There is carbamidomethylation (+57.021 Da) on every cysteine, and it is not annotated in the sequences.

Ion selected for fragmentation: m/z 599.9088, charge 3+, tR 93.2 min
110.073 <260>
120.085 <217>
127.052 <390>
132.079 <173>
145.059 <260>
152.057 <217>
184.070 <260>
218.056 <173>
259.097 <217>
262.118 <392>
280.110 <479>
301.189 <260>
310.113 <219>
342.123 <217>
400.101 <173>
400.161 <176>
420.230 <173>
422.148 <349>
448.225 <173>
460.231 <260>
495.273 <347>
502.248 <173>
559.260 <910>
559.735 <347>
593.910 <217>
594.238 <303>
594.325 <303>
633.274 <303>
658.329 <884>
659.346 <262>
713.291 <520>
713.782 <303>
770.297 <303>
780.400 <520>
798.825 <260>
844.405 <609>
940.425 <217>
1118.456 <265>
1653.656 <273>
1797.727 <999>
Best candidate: GSGGNCFNCGEVGHM(ox)AK (confidence 0.99)
Monoisotopic mass: 1796.7029 Da; Error: +0.9 ppm; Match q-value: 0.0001; Precursor neutral mass: 1796.705 Da; Residues whose order the peaks leave open: G1-S2, N8-C9, G10-E11, H14-K17
Fragment ions:
110.073: immonium H
127.052: b2-H2O
145.059: b2
184.070: b3-H2O
218.056: internal CG
259.097: b4
262.118: internal FN
301.189: y3-CH4SO
342.123: internal GHM(ox)
422.148: internal NCF
502.248: y4
559.260: y5
559.735: y10++
593.910: parent-H2O+++
594.238: parent-NH3+++
594.325: y6-CH4SO
633.274: y11++
658.329: y6
713.291: y12++
713.782: y12++ isotope
770.297: y13++
780.400: y8-CH4SO
798.825: y14++
844.405: y8
940.425: y9-CH4SO
1118.456: y10
1653.656: y15

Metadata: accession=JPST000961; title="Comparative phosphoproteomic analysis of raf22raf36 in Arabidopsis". Sample source (organism): Arabidopsis thaliana. The protein sample was treated with trypsin for digestion. The experiment used TripleTOF 5600 as its mass spectrometer.